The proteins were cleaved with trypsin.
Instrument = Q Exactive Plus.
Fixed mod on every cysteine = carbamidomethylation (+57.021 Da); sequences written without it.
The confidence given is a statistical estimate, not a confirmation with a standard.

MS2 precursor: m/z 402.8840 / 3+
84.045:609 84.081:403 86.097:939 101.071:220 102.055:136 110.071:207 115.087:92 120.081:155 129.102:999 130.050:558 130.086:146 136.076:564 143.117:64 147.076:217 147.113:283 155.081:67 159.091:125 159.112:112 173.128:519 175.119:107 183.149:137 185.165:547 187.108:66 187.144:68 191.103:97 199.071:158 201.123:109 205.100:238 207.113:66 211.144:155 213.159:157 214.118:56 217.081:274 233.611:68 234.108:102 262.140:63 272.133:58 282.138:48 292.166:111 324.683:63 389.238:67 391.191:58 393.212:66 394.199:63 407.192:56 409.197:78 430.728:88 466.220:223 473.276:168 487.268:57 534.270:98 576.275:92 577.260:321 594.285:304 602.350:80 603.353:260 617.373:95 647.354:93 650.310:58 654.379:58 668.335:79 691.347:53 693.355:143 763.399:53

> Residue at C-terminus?
That is glutamine (Q).

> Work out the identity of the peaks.
84.045: imm. Q-NH3 | 84.081: imm. K-NH3 | 86.097: imm. L/I | 101.071: imm. Q | 130.050: y(1)-NH3 | 136.076: imm. Y | 147.076: y(1) | 217.081: y(2)-NH3 | 234.108: y(2) | 292.166: b(2) | 407.192: b(3) | 430.728: b(7)^2 | 487.268: b(8)^2 | 650.310: b(5)

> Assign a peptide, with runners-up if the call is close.
* YKDDKPLLSQ (0.98)